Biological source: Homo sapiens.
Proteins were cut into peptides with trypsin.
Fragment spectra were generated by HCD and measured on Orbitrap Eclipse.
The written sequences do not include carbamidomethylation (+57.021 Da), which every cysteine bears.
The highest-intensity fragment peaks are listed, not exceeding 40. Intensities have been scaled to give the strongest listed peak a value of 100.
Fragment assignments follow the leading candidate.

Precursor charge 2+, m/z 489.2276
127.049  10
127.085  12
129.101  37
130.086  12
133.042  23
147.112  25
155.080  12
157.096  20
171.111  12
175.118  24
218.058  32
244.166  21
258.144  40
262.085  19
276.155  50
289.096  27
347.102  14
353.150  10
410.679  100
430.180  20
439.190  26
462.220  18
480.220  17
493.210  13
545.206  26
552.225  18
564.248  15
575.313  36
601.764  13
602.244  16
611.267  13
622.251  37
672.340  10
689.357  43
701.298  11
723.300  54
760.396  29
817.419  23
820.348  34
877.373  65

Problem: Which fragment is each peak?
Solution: y1 175.118 | y5 575.313 | y6 689.357 | y7 760.396 | y8 817.419 | b2 218.058 | b3 289.096 | y6-NH3 672.340 | a1 133.042 | parent-H2O(2+) 480.220

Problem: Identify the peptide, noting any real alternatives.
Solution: CGANGTIER (good, 95%)
Probable co-eluting peptide: VGPTCADEK, charge 2, m/z 488.72; its peaks: y1 147.112 | b2 157.096 | y2 276.155 | y4 462.220 | y5 622.251 | y6 723.300 | y7 820.348 | y8 877.373